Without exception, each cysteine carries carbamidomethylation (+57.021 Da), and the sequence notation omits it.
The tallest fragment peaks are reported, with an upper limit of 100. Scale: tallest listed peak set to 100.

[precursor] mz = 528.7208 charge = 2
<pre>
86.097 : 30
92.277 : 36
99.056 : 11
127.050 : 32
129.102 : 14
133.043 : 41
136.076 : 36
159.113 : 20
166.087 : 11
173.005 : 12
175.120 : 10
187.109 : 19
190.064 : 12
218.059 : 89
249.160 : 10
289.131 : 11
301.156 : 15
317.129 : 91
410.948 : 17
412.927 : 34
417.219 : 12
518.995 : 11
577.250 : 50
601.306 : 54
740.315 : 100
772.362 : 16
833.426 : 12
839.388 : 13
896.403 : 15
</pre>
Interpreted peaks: y(1) 175.120; y(4) 417.219; y(5) 577.250; y(5)++ 289.131; y(6) 740.315; y(7) 839.388; y(8) 896.403; b(2) 218.059; b(3) 317.129; a(1) 133.043; a(2) 190.064; imm Y 136.076
First choice: CGVYCNAGR (very strong)
Calculated monoisotopic mass: 1055.4277 Da | Bond coverage: 6 of 8 | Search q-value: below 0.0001 | From protein: Glutamine--fructose-6-phosphate aminotransferase [isomerizing] (THAPSDRAFT_39696, B8BVN5) | Measured neutral mass: 1055.427 Da | Residues the ladder does not order: N6-G8

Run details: Conditions of this sample: organism: Thalassiosira pseudonana; strain: CCMP1335; material: whole cells; treatment: zinc added (no cobalt); time: log phase; medium: EDTA-buffered trace metal seawater medium. The enzyme used for digestion was trypsin. Instrument of acquisition: Q Exactive.